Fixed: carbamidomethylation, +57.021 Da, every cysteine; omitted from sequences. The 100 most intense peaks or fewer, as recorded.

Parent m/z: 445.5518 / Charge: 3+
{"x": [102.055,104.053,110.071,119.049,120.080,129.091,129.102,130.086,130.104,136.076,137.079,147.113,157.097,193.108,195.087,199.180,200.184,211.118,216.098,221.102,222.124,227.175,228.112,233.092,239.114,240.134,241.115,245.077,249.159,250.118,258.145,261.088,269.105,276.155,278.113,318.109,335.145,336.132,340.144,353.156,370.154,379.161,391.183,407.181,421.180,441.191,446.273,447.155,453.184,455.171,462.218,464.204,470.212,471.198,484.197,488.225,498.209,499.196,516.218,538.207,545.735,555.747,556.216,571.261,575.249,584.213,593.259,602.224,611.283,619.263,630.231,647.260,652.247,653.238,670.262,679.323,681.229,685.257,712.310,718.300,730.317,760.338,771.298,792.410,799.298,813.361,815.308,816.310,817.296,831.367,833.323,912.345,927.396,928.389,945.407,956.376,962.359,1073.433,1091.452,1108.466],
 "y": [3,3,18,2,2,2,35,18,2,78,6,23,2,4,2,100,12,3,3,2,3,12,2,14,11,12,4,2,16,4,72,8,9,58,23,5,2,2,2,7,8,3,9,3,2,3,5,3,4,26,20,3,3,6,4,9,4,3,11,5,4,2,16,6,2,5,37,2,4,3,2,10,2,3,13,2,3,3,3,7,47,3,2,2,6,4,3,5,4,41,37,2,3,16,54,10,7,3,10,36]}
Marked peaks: 199.180 [a2], 136.076 [imm(Y)], 258.145 [y2-H2O], 276.155 [y2], 945.407 [y8], 730.317 [y6], 831.367 [y7], 593.259 [y5], 1108.466 [y9], 129.102 [y1-H2O], 455.171 [internal-HMAD], 147.113 [y1], 278.113 [internal-YN], 462.218 [y4], 110.071 [imm(H)], 130.086 [y1-NH3], 928.389 [y8-NH3], 227.175 [b2], 200.184 [a2 M+1], 239.114 [internal-TH], 516.218 [internal-YNTH], 1091.452 [y9-NH3], 391.183 [y3], 269.105 [internal-HM], 370.154 [internal-THM], 353.156 [internal-NTH], 137.079 [imm(Y) M+1], 318.109 [internal-MAD], 250.118 [internal-YN-CO], 813.361 [y7-H2O], 545.735 [y9-H2O²⁺], 484.197 [internal-NTHM], 611.283 [y10²⁺], 379.161 [internal-YNT], 211.118 [internal-TH-CO], 407.181 [y7-H2O²⁺], 216.098 [internal-NT], 464.204 [y8-H2O²⁺], 447.155 [internal-MADE], 441.191 [internal-THMA], 102.055 [imm(E)], 712.310 [y6-H2O], 104.053 [imm(M)], 927.396 [y8-H2O], 221.102 [internal-TH-H2O], 245.077 [internal-DE], 335.145 [internal-NTH-H2O], 575.249 [y5-H2O], 340.144 [internal-HMA], 130.104 [y1-H2O M+1]
Sequences that fit:
1. LIYNTHMADEK: 99%
Modified residues: none
Calculated monoisotopic mass: 1333.6336 Da
Precursor error: -0.0 ppm
Cleavages seen: 10 of 10
Observed mass: 1333.634 Da

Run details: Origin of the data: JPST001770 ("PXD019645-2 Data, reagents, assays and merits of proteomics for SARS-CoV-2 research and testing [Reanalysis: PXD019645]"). Proteins were proteolysed with trypsin. The data come from Orbitrap Fusion Lumos.